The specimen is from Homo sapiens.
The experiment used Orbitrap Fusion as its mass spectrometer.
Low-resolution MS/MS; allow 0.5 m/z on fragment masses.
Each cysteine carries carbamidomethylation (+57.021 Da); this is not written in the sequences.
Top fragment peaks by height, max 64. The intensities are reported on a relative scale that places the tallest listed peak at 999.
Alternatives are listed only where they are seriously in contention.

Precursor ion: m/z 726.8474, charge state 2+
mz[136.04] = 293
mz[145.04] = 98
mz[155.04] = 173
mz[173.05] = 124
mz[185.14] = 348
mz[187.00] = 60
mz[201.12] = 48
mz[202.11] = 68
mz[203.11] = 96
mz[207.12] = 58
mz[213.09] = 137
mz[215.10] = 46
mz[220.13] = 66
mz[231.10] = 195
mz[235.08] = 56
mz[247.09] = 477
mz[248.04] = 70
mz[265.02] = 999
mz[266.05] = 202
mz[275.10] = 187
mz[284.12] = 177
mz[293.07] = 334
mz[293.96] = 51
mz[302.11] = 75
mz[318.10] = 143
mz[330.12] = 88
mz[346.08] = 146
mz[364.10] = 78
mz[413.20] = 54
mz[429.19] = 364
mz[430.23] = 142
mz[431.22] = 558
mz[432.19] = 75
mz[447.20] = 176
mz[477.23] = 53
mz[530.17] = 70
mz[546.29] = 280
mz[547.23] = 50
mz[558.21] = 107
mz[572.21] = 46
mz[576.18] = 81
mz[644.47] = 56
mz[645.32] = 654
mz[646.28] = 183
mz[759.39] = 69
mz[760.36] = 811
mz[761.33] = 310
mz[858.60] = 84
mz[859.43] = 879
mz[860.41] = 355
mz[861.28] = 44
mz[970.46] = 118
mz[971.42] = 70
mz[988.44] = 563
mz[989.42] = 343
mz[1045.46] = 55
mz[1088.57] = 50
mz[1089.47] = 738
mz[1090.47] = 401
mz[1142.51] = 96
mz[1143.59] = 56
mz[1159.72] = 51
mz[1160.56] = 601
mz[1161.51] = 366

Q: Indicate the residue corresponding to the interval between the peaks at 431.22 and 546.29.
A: Gap 115.07: aspartate (D), residue mass 115.03.

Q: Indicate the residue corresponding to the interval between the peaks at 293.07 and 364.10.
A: The gap comes to 71.03. The residue that fits is alanine (A), residue mass 71.04.

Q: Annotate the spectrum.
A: 185.14 y1, 284.12 y2, 431.22 y3, 546.29 y4, 645.32 y5, 760.36 y6, 859.43 y7, 988.44 y8, 1089.47 y9, 1160.56 y10, 293.07 b2, 364.10 b3, 413.20 y3-H2O, 970.46 y8-H2O, 1142.51 y10-H2O, 275.10 b2-H2O, 346.08 b3-H2O, 447.20 b4-H2O, 576.18 b5-H2O, 265.02 a2, 136.04 imm. Y, 432.19 y3 isotope, 547.23 y4 isotope, 646.28 y5 isotope, 761.33 y6 isotope, 860.41 y7 isotope, 989.42 y8 isotope, 1090.47 y9 isotope, 1161.51 y10 isotope

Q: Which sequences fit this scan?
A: EYATEVDVDFVR(+10.01), almost certain

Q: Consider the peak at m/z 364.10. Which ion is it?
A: Peak at m/z 364.10, assigned b3: the first 3 residues (EYA), charge 1+.